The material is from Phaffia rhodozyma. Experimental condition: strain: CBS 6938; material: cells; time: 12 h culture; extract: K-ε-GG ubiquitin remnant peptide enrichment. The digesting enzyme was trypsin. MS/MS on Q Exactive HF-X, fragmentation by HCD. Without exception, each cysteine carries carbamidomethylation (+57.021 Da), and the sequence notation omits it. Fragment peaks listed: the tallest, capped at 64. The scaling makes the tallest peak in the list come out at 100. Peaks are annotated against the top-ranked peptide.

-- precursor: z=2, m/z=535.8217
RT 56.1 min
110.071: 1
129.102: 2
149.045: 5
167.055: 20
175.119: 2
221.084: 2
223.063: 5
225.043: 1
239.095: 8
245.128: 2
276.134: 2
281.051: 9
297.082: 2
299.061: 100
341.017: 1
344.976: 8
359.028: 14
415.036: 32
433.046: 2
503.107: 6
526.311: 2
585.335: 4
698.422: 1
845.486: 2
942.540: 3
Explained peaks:
175.12 → y1 +R
585.34 → y5
698.42 → y6 +I
845.49 → y7 +F
942.54 → y8 +P
Peptide call: KPFIPDVVR, fairly confident
Modified residues: none; Molecular formula: C51H83N13O12; Calculated monoisotopic mass: 1069.6284 Da; Share of listed intensity explained: 5%; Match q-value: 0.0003; Protein: Nucleolar GTP-binding protein 1 (A0A0F7SWH5); Measured neutral mass: 1069.629 Da